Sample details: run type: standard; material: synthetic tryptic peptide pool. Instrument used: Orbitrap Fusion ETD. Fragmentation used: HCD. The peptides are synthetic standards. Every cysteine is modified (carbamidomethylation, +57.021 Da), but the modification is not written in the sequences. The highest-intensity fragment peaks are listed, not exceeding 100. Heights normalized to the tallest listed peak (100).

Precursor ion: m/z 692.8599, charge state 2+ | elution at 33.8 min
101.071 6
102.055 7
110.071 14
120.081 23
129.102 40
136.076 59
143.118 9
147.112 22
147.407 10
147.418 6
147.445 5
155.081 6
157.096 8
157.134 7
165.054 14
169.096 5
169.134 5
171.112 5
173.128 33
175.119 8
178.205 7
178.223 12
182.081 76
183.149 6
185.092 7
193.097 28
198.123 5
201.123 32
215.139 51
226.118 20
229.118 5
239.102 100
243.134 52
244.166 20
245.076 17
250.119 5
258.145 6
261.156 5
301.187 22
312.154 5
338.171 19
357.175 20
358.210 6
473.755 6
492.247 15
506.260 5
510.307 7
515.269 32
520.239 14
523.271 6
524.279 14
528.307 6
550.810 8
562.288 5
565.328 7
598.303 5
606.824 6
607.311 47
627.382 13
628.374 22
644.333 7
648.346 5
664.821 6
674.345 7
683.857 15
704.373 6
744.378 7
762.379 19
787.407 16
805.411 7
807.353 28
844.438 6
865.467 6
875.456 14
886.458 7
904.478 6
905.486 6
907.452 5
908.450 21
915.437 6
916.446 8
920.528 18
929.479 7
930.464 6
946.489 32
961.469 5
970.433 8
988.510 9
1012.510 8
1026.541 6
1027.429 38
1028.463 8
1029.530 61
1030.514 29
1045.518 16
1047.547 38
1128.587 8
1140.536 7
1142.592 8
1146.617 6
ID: LENYKNLATVGY
Estimated confidence: near certain, 99%
Lower-ranked matches: nothing close
Formula: C63H97N15O20 | Monoisotopic mass: 1383.7034 Da | Precursor error: +1.3 ppm | Explained intensity: 54% | Backbone bonds with an ion: 10 of 11 | Precursor neutral mass: 1383.705 Da | Specificity: one end was not made by the enzyme | Order not fixed by the main ion series: L1-E2
Annotation:
imm. E: 102.06
int(VG-CO): 129.10
imm. Y: 136.08
int(VG): 157.10
int(TV-CO): 173.13
y1: 182.08
int(TV): 201.12
a2: 215.14
y2: 239.10
b2: 243.13
int(TVG): 258.15
y3: 338.17
b3: 357.18
b8^2+: 473.76
y5-H2O: 492.25
y9-NH3^2+: 506.26
b9-H2O^2+: 515.27
b4: 520.24
b9^2+: 524.28
b5: 648.35
p-H2O^2+: 683.86
b6-H2O: 744.38
b6: 762.38
y8: 865.47
b7: 875.46
b8-NH3: 929.48
b8: 946.49
b9-H2O: 1029.53
b9-NH3: 1030.51
b9: 1047.55
b10-H2O: 1128.59
y10: 1142.59
b10: 1146.62